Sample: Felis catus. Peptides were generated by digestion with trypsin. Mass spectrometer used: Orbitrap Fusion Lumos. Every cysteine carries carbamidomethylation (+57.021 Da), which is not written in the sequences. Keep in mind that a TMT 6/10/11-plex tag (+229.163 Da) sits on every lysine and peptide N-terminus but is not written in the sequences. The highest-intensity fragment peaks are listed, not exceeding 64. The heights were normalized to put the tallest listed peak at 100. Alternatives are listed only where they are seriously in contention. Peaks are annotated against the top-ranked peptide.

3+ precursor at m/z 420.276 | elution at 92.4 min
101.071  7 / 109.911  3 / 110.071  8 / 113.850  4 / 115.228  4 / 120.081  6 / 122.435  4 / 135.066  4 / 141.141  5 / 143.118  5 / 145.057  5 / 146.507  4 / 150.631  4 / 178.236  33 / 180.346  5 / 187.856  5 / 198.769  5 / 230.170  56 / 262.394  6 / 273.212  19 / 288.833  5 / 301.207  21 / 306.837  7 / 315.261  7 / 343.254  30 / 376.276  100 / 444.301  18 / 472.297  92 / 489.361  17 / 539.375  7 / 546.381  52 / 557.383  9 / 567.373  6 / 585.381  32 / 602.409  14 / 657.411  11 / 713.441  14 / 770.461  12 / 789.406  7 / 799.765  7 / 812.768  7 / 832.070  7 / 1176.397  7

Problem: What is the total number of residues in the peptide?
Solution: Residues: 7.

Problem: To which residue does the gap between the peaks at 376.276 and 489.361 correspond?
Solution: The difference is 113.085, which corresponds to leucine or isoleucine (L/I), residue mass 113.084.

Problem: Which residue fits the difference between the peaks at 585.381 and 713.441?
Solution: Gap of 128.060 observed, consistent with residue mass 128.059 for glutamine (Q).

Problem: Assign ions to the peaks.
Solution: 376.28 = y1 +K, 489.36 = y2 +I, 546.38 = y3 +G, 343.25 = b1 +L, 472.30 = b2 +E, 585.38 = b3 +L, 713.44 = b4 +Q, 770.46 = b5 +G, 657.41 = y4-NH3, 567.37 = b3-H2O, 315.26 = a1, 444.30 = a2, 557.38 = a3, 101.07 = Q immonium, 230.17 = intact tag

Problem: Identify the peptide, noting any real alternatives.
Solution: LELQGIK (confident, 99%)

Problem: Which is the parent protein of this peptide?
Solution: VOC domain-containing protein (CALB2, A0ABI8ANG1), residues 191 to 197.

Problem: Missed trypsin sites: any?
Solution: Count: 0.

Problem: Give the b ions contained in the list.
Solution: b1, b2, b3, b4 and b5.

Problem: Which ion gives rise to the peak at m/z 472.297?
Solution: The peak at m/z 472.297 belongs to b2, i.e. the first 2 residues (LE), charge 1+.